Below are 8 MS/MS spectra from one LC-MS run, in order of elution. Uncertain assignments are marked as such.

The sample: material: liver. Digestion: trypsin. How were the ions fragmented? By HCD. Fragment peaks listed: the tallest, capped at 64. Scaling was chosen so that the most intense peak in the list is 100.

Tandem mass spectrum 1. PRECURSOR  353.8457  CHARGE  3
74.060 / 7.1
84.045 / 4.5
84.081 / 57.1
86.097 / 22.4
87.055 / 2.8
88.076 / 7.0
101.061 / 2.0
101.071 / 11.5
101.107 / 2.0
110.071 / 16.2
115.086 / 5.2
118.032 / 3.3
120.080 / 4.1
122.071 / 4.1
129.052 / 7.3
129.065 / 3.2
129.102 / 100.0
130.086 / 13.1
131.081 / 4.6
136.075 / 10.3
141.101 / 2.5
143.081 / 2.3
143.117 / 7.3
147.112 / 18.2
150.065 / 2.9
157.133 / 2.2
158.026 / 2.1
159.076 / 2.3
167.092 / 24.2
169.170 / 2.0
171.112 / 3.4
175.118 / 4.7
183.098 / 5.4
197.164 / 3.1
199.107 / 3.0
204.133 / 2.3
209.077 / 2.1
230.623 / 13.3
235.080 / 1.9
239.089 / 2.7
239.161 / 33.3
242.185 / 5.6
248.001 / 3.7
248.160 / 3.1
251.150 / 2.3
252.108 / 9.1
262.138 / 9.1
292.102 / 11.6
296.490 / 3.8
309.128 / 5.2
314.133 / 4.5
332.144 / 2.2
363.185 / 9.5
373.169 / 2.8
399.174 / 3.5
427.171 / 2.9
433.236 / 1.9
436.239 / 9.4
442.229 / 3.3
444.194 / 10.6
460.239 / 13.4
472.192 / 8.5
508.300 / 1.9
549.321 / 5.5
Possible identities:
  (+57.02)-HGGYKPTDK | 0.70
  H(+57.02)GGYKPTDK | 0.05
Matched peaks (first sequence):
147.112: y1
74.060: y1++
262.138: y2
363.185: y3
460.239: y4
230.623: y4++
252.108: b2
309.128: b3
472.192: b4
129.102: y1-H2O
130.086: y1-NH3
442.229: y4-H2O
167.092: a1
444.194: a4
314.133: internal PTD
84.081: imm K-NH3
101.107: imm K
110.071: imm H
136.075: imm Y

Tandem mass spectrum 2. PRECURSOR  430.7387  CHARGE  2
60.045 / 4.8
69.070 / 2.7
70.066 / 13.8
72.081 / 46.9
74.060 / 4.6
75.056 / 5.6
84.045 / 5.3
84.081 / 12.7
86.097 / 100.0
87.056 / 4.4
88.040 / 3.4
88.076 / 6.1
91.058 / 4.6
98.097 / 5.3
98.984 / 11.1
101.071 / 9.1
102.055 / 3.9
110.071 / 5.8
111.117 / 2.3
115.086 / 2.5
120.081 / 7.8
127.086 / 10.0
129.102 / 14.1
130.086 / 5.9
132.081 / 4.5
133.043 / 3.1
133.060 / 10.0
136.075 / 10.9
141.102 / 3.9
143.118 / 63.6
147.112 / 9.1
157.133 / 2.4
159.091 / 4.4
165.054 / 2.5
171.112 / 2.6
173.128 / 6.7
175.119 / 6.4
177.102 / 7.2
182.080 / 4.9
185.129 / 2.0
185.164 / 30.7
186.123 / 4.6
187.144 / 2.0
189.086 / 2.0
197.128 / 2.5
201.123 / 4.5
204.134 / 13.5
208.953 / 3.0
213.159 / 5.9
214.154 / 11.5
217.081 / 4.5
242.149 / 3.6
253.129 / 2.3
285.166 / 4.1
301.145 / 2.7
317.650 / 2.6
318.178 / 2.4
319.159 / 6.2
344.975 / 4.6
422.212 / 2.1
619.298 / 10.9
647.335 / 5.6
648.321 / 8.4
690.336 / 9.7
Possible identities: no confident match

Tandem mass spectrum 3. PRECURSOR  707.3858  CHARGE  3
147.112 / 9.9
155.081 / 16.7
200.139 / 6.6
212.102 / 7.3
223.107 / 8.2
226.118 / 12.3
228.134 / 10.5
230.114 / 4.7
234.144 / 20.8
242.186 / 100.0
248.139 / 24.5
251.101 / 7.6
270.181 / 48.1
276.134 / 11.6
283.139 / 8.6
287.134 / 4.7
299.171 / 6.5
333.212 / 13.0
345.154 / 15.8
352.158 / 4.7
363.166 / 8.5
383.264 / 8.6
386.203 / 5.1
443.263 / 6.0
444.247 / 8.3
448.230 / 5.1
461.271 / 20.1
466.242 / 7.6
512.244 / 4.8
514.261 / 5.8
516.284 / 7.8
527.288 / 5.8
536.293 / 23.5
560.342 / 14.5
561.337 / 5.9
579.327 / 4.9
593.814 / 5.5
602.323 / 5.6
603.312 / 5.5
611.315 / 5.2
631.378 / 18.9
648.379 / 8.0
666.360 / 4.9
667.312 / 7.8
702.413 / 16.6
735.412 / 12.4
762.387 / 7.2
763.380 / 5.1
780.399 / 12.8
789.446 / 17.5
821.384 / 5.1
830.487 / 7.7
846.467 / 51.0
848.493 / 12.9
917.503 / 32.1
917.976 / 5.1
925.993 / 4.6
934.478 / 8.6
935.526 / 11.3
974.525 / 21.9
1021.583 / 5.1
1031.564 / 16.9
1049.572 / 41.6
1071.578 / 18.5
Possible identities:
  (+57.02)-VLLGAHSLSNPGAGSAAVQVSK | 0.70
Matched peaks:
147.112: y1
234.144: y2
333.212: y3
461.271: y4
560.342: y5
631.378: y6
702.413: y7
789.446: y8
846.467: y9
917.503: y10
974.525: y11
1071.578: y12
536.293: y12++
925.993: y20++
270.181: b2
383.264: b3
648.379: b6
735.412: b7
848.493: b8
935.526: b9
1049.572: b10
602.323: b12++
666.360: b14++
443.263: y4-H2O
444.247: y4-NH3
527.288: y12-H2O++
830.487: b8-H2O
1031.564: b10-H2O
516.284: b10-H2O++
593.814: b12-NH3++
242.186: a2
1021.583: a10
155.081: internal PG
200.139: internal VQ-CO
212.102: internal NP
226.118: internal PGA
228.134: internal VQ
230.114: internal SAA
283.139: internal PGAG
287.134: internal AGSA
299.171: internal AVQ

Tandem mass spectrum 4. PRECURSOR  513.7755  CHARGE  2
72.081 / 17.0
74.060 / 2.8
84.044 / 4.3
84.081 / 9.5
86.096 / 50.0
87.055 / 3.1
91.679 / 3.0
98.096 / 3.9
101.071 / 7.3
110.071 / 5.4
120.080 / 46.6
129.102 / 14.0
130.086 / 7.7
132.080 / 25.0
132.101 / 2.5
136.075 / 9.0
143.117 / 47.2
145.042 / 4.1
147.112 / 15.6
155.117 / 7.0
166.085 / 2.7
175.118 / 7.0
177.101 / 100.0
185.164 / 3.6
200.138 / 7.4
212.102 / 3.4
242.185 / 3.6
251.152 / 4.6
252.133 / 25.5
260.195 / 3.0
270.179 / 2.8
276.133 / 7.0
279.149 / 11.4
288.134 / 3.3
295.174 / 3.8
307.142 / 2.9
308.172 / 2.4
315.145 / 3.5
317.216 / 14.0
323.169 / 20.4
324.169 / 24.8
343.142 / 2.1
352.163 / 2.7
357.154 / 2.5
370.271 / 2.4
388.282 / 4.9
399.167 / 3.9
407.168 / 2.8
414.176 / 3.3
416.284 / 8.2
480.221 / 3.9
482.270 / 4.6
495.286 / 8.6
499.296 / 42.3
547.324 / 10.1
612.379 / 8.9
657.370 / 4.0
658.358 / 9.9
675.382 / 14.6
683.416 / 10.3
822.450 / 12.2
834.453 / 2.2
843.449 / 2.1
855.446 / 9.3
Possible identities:
  (+57.02)-FFQMVGLK | 0.85
PTMs: carbamidomethylation on the N-terminus; Intensity explained: 55%; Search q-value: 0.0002; Order taken from the database: none
Matched peaks:
147.112: y1
260.195: y2
317.216: y3
416.284: y4
547.324: y5
675.382: y6
822.450: y7
352.163: b2
480.221: b3
129.102: y1-H2O
130.086: y1-NH3
242.185: y2-H2O
658.358: y6-NH3
177.101: a1
324.169: a2
270.179: internal VGL
276.133: internal FQ
288.134: internal MVG
72.081: imm V
84.044: imm Q-NH3
84.081: imm K-NH3
86.096: imm L/I
101.071: imm Q
120.080: imm F

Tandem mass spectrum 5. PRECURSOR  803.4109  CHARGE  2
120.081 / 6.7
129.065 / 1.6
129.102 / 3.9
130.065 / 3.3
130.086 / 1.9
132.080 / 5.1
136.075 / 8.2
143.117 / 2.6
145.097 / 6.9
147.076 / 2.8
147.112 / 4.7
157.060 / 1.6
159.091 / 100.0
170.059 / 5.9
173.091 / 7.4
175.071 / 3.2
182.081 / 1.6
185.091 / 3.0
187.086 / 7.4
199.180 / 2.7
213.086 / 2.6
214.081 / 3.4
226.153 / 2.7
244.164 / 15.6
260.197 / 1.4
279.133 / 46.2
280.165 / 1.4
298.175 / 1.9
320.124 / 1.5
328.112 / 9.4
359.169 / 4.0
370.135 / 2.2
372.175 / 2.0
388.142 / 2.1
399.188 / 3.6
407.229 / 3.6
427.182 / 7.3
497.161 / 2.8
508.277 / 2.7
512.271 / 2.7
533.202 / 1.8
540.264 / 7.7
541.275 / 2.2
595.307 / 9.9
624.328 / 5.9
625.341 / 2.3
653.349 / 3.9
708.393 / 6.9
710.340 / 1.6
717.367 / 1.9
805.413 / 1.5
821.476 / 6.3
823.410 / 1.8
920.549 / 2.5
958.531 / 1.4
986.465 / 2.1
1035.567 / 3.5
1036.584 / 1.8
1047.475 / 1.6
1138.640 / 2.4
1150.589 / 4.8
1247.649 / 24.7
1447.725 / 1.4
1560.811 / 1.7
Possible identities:
  TAWPDDVLISTYPK | 0.99
PTMs: none; Intensity explained: 65%; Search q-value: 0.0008; Peptide ends: one end was not made by the enzyme; Order taken from the database: T1-A2
Matched peaks:
147.112: y1
244.164: y2
407.229: y3
508.277: y4
595.307: y5
708.393: y6
821.476: y7
920.549: y8
1035.567: y9
1150.589: y10
1247.649: y11
624.328: y11++
717.367: y12++
173.091: b2
359.169: b3
129.102: y1-H2O
130.086: y1-NH3
226.153: y2-H2O
145.097: a2
185.091: internal PD-CO
213.086: internal PD
328.112: internal PDD
427.182: internal PDDV
540.264: internal PDDVL
653.349: internal PDDVLI
136.075: imm Y
159.091: imm W

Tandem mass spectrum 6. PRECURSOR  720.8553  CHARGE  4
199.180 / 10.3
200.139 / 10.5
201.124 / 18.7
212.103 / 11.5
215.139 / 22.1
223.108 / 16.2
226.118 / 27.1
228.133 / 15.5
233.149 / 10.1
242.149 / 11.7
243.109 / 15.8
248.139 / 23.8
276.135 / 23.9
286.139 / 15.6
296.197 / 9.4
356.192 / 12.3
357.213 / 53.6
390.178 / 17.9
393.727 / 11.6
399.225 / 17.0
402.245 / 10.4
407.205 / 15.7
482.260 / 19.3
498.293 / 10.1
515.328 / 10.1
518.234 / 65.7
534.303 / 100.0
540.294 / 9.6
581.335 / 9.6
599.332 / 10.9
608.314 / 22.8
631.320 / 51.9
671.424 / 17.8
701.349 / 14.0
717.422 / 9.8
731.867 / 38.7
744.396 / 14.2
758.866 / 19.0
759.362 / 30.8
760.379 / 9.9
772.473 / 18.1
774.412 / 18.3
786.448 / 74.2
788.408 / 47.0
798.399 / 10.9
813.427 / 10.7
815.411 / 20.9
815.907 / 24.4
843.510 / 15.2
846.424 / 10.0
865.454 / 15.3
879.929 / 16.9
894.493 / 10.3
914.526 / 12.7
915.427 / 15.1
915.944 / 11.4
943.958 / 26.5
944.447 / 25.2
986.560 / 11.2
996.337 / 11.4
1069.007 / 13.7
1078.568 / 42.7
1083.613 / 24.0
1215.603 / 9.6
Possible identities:
  (+57.02)-FANQILSYGAELDADHPGFKDPVYR | 0.70
Matched peaks:
534.303: y4
1078.568: y9
1215.603: y10
608.314: y10++
701.349: y12++
758.866: y13++
815.411: y14++
879.929: y15++
915.427: y16++
943.958: y17++
1069.007: y19++
788.408: y21+++
276.135: b2
390.178: b3
518.234: b4
631.320: b5
744.396: b6
482.260: y8-H2O++
813.427: b7-H2O
248.139: a2
201.124: internal LS
242.149: internal QI
243.109: internal NQ
356.192: internal NQI
759.362: y13++ 13C
815.907: y14++ 13C

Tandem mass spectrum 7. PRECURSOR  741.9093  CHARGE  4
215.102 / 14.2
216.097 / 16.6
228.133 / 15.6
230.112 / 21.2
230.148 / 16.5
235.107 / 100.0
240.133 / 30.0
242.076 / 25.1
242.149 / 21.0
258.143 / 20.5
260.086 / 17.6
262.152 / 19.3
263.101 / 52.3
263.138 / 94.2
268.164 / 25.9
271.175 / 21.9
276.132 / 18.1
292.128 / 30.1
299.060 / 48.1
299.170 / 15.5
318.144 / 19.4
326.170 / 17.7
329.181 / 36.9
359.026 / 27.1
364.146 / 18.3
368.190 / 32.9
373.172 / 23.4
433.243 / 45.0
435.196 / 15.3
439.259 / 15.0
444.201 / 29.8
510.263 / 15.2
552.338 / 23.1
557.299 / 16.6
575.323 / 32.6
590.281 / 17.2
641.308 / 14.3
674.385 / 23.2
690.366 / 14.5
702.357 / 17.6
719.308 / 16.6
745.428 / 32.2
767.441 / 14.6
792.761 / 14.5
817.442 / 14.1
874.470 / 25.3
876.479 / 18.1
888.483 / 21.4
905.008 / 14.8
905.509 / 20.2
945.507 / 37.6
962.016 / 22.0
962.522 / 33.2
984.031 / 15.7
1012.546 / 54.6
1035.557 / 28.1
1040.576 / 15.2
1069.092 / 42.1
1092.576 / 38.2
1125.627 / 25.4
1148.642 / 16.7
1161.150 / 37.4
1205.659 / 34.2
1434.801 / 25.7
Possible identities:
  TAVDSGIALLTNFQVTKLFAEAVQK(+57.02)SR | 0.70
Matched peaks:
262.152: y2
575.323: y4
674.385: y5
745.428: y6
874.470: y7
945.507: y8
1092.576: y9
1205.659: y10
1434.801: y12
767.441: y13++
905.008: y15++
962.016: y16++
1012.546: y17++
1069.092: y18++
1125.627: y19++
1161.150: y20++
240.133: internal SGI-H2O
242.076: internal DSG-H2O
242.149: internal GIA
258.143: internal SGI
260.086: internal DSG
299.170: internal AVQ
329.181: internal LTN
373.172: internal AVDS
905.509: y15++ 13C
962.522: y16++ 13C

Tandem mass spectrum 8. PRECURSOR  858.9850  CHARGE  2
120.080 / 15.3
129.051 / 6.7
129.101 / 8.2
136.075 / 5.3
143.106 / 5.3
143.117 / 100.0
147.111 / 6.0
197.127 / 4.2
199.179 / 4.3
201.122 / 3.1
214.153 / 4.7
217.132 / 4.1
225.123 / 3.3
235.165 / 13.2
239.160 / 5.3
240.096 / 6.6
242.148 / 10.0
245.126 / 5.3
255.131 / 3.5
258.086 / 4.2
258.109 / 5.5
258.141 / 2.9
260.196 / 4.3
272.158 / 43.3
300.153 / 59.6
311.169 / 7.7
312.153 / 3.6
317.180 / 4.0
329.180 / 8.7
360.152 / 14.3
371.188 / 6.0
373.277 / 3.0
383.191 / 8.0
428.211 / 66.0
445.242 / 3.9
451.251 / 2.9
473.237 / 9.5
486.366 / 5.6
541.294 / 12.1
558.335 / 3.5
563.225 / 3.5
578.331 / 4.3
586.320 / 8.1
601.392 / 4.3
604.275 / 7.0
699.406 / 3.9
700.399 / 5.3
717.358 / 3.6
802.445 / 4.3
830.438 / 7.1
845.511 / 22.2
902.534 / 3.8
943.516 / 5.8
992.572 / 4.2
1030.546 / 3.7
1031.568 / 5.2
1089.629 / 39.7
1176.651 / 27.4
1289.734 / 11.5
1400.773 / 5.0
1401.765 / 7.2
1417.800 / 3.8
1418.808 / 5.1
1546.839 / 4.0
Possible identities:
  (+57.02)-IEQLSPFPFDLLLK | 0.75
Matched peaks:
147.111: y1
260.196: y2
373.277: y3
486.366: y4
601.392: y5
845.511: y7
992.572: y8
1089.629: y9
1176.651: y10
1289.734: y11
1417.800: y12
1546.839: y13
300.153: b2
428.211: b3
541.294: b4
129.101: y1-H2O
1400.773: y12-NH3
700.399: y12-H2O++
143.117: a1
272.158: a2
201.122: internal LS
214.153: internal QL-CO
217.132: internal PF-CO
240.096: internal EQ-H2O
242.148: internal QL
245.126: internal PF
258.109: internal EQ
311.169: internal QLS-H2O
329.180: internal QLS
360.152: internal PFD
371.188: internal EQL
445.242: internal LSPF
473.237: internal PFDL
586.320: internal PFDLL
604.275: internal PFPFD
699.406: internal PFDLLL
717.358: internal PFPFDL
120.080: imm F
1401.765: y12-NH3 13C
1418.808: y12 13C